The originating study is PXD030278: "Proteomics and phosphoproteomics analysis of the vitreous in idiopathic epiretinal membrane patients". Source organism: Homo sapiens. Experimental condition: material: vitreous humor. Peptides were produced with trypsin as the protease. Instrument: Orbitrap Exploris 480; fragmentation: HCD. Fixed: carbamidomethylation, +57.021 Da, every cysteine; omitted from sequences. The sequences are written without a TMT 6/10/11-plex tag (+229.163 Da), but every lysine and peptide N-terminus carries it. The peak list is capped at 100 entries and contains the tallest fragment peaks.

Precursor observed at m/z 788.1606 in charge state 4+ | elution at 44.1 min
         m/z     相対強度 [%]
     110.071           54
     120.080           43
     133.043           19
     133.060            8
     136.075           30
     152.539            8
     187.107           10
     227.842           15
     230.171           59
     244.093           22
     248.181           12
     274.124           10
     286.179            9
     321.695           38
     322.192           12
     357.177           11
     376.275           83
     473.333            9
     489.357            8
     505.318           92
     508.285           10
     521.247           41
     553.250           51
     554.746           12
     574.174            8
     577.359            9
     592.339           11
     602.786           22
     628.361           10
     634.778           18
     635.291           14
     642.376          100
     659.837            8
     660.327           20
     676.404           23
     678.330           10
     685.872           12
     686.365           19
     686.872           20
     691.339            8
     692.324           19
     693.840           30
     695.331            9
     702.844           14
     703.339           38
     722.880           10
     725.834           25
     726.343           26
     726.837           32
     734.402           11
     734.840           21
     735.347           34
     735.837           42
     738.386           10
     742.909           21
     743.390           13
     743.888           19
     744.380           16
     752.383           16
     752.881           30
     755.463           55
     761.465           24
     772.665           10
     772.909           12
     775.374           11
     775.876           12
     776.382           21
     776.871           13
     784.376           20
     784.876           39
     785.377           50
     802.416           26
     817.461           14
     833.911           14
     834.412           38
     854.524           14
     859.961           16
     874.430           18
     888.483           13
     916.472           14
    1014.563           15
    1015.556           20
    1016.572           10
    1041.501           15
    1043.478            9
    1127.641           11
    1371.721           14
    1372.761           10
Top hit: RM[Oxidation]PCAEDYLSVVLN[Deamidated]QLCVLHEK (moderate, 80%); alternatively RM[Oxidation]PCAEDYLSVVLNQ[Deamidated]LCVLHEK (very low, 10%)
These differ only in where the modification sits.
Measured neutral mass: 3148.613 Da
Peak annotations, taking the likeliest candidate: imm H 110.07 | imm C(cam) 133.04 | imm Y 136.08 | whole tag 230.17 | y3²⁺ 321.70 | int. LN[Deamidated]Q 357.18 | y1 376.28 | y2 505.32 | b7²⁺ 553.25 | y8²⁺ 628.36 | b8²⁺ 634.78 | y3 642.38 | y9²⁺ 685.87 | b10-H2O²⁺ 725.83 | b10²⁺ 734.84 | b10²⁺+i 735.35 | y4 755.46 | b11-H2O²⁺ 775.37 | b11-NH3²⁺ 775.88 | b11-NH3²⁺+i 776.38 | b11²⁺ 784.38 | b12²⁺ 833.91 | y5 854.52 | y6 1014.56 | b7-CH4SO 1041.50 | y7 1127.64